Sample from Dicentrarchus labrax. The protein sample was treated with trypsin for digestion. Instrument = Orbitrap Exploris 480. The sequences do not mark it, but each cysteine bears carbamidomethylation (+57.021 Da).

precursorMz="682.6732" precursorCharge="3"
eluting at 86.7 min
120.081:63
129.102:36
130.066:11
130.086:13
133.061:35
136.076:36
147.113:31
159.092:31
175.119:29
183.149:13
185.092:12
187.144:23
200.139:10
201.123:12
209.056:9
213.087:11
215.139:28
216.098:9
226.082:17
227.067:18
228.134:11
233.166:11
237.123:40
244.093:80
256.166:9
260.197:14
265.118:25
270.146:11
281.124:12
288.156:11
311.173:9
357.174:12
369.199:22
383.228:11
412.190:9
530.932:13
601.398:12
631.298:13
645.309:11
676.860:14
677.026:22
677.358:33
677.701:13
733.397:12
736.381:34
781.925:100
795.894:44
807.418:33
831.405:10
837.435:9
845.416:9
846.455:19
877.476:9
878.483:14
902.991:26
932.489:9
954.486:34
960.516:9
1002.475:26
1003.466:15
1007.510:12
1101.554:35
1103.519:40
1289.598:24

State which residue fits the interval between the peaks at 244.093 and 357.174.
With a residue mass of 113.084, leucine or isoleucine (L/I) matches the gap of 113.081.

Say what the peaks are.
244.093 is b2+, 120.081 is imm(F), 1103.519 is y10+, 1101.554 is b10+, 159.092 is imm(W), 175.119 is y1+, 1002.475 is y9+, 1289.598 is y11+, 369.199 is y3+, 227.067 is b2-NH3+, 226.082 is b2-H2O+, 631.298 is y5+, 357.174 is b3+, 645.309 is y11++, 270.146 is int(SVT-H2O), 288.156 is int(SVT), 831.405 is y7+, 845.416 is y15++, 216.098 is a2+

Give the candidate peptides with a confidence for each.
{"DQLSVTLWTGNSIFDHGR": "high"}

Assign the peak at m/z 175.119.
It is y1+ at m/z 175.119: the last residue (R), charge 1+.

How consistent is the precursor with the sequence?
The calculated m/z is 682.6728, so the error is +0.5 ppm.

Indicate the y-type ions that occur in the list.
y1, y3, y5, y7, y9, y10, y11 and y15.

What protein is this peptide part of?
C1q domain-containing protein (LOC127368403, A0A8C4E9R9), residues 153 to 170.